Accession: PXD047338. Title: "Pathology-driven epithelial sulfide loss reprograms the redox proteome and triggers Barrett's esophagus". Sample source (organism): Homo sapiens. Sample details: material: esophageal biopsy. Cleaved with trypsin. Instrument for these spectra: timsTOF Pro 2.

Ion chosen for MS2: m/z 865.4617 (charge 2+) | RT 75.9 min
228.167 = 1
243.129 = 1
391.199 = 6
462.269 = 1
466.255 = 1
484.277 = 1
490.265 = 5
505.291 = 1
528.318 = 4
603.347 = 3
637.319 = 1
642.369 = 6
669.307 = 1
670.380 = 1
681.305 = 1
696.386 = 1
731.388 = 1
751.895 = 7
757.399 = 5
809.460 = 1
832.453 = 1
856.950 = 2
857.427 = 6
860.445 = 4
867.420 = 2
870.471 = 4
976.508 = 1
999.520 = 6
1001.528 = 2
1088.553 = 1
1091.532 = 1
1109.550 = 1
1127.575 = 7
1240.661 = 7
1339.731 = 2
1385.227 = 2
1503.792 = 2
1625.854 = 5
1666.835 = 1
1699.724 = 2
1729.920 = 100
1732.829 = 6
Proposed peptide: NIYVLQELDNPGAKR
Estimated confidence: very strong
Mods: none; Calculated mass: 1728.9159 Da; Mass error: -4.1 ppm; Intensity explained: 80%; Bond coverage: 9 of 14; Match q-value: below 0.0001; From protein: X-ray repair cross-complementing protein 6 (XRCC6, P12956); Location: 101-115; Precursor neutral mass: 1728.909 Da
Ion assignments: y5 = 528.32 | y6 +N = 642.37 | y7 +D = 757.40 | y8 +L = 870.47 | y9 +E = 999.52 | y10 +Q = 1127.58 | y11 +L = 1240.66 | y12 +V = 1339.73 | y12 2+ = 670.38 | y13 2+ +Y = 751.90 | b3 +NIY = 391.20 | b4 +V = 490.27 | b5 +L = 603.35 | b7 +QE = 860.45 | b9 +LD = 1088.55 | y10-H2O = 1109.55 | a4 = 462.27 | a7 = 832.45 | p-NH3 2+ = 856.95 | p = 1729.92 | internal-LQEL = 484.28